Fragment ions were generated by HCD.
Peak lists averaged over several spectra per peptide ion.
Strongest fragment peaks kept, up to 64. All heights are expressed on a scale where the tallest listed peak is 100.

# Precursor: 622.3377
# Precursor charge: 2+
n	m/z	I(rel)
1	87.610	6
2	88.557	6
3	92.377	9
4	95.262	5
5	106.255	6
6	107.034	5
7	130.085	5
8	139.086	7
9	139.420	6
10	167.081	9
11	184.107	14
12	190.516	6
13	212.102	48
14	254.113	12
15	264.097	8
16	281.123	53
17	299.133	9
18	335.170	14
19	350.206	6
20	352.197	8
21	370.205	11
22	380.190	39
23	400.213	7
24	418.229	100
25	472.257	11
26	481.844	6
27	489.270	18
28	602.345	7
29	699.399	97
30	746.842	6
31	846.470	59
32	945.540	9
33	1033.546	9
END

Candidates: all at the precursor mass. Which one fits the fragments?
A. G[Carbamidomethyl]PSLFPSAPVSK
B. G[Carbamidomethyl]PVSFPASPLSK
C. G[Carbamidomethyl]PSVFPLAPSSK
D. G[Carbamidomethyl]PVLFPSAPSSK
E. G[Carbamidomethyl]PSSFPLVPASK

Pick C, G[Carbamidomethyl]PSVFPLAPSSK.

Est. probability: 99%
Peak identities: 418.229 (y4); 489.270 (y5); 602.345 (y6); 699.399 (y7); 350.206 (y7++); 846.470 (y8); 945.540 (y9); 212.102 (b2); 299.133 (b3); 130.085 (y1-NH3); 400.213 (y4-H2O); 281.123 (b3-H2O); 380.190 (b4-H2O); 184.107 (a2)